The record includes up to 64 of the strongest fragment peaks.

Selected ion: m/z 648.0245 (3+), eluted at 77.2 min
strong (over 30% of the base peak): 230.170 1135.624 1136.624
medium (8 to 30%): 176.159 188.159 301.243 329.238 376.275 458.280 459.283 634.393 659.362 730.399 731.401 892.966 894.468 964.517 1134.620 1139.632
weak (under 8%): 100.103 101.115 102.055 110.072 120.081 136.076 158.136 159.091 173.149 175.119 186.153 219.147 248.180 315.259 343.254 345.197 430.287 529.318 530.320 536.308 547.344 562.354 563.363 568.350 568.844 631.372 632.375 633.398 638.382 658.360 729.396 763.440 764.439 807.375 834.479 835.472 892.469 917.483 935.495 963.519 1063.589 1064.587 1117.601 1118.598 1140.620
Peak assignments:
- 376.275: y1 +K[TMT6plex]
- 536.308: y2 +C[Carbamidomethyl]
- 568.350: y5^2 +K[TMT6plex]EI
- 345.197: b1 +[TMT6plex]-D
- 807.375: b5
- 102.055: immonium E
- 120.081: immonium F
- 230.170: cleaved tag
Interpretation: [TMT6plex]-DFAEDK[TMT6plex]EIC[Carbamidomethyl]K[TMT6plex], probability 50%
Neutral mass: 1941.052 Da

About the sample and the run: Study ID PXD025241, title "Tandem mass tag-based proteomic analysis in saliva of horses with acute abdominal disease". The sample comes from Equus caballus. Sample conditions: material: saliva; mixed conditions: acute abdominal disease and healthy horses with pooled internal standard. Cleavage enzyme: trypsin. Measured on Q Exactive Plus.